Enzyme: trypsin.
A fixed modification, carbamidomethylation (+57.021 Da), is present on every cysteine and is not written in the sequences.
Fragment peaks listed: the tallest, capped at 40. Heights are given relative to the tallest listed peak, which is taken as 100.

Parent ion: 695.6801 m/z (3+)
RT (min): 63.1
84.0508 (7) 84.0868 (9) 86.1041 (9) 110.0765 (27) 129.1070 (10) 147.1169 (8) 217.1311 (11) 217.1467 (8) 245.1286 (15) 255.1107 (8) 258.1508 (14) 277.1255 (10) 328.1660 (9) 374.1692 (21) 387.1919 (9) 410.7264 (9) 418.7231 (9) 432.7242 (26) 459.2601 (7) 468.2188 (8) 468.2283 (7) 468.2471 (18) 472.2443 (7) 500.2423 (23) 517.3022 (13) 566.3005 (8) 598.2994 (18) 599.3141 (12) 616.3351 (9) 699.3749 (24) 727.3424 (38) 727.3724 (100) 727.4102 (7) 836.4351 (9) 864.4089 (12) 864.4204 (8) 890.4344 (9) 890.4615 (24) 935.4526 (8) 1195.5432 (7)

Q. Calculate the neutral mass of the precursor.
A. 2084.018 Da, where the mass equals 3 times (m/z − 1.00728).

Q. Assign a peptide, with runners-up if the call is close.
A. DRVEVQHALM(ox)PFELQEK (99%)

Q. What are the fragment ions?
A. 147.1169 [y1]; 217.1311 [PF-CO internal]; 245.1286 [PF internal]; 255.1107 [b2-NH3]; 258.1508 [y2-H2O]; 374.1692 [PFE internal]; 387.1919 [y3-NH3]; 432.7242 [b7^2+]; 468.2471 [b8^2+]; 472.2443 [a4]; 500.2423 [b4]; 517.3022 [y4]; 598.2994 [b10^2+]; 599.3141 [b5]; 699.3749 [a6]; 727.3724 [b6]; 836.4351 [a7]; 864.4204 [b7]; 890.4615 [y7]; 935.4526 [b8]; 1195.5432 [b10]

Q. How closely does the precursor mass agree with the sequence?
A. The theoretical value, m/z 695.6860, yields a relative error of -8.4 ppm.